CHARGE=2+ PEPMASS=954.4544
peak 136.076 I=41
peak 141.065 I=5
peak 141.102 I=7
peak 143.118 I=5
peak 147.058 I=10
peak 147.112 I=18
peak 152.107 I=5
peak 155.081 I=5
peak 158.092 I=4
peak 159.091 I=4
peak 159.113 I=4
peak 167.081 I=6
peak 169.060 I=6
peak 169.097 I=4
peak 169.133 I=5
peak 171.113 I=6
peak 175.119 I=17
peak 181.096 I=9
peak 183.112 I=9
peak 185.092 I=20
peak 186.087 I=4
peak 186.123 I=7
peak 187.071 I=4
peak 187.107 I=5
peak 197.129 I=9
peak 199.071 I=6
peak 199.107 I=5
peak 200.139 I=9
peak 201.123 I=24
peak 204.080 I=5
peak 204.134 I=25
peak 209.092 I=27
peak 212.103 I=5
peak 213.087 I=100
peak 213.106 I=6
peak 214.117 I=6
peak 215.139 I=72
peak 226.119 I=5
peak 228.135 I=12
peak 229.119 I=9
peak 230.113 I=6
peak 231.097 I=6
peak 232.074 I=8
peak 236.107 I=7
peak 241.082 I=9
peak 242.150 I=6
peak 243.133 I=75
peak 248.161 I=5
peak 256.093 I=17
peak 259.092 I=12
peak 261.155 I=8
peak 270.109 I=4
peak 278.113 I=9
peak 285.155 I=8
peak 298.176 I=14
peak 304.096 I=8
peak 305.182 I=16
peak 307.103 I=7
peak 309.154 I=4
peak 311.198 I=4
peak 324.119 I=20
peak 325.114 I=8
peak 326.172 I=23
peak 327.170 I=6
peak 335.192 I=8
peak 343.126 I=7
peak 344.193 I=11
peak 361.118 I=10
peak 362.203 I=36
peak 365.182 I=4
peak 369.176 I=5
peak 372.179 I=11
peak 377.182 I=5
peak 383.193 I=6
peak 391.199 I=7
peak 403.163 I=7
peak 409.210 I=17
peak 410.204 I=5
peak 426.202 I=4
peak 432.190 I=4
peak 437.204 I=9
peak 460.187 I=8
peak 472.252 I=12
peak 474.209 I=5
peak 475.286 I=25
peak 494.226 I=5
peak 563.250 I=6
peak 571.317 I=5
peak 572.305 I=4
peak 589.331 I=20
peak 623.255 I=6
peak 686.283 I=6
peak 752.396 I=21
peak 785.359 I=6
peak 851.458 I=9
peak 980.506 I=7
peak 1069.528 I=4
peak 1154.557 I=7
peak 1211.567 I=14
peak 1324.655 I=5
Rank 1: LEEPDIGC(pam)EVYNLGTGK
Assignment confidence: strong
PTMs: propionamide on C8
Monoisotopic mass: 1906.8982 Da
Precursor mass error: -2.1 ppm
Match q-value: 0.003
Precursor neutral mass: 1906.894 Da
Residues the ladder does not order: L1-E2, P4-D5
Annotated peaks: 136.076 Y immonium; 147.112 y1; 186.123 y2-H2O; 187.107 y2-NH3; 204.134 y2; 215.139 a2; 243.133 b2; 285.155 internal NLG; 305.182 y3; 326.172 internal PDI; 344.193 y4-H2O; 361.118 internal GC(pam)E; 362.203 y4; 372.179 b3; 377.182 internal VYN; 383.193 internal PDIG; 391.199 internal YNL; 403.163 internal C(pam)EV; 460.187 internal DIGC(pam); 475.286 y5; 571.317 y6-H2O; 572.305 y6-NH3; 589.331 y6; 686.283 internal PDIGC(pam)E; 752.396 y7; 851.458 y8; 980.506 y9; 1154.557 y10; 1211.567 y11; 1324.655 y12

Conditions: Proteolysis was carried out with trypsin. Fragmentation was carried out by HCD.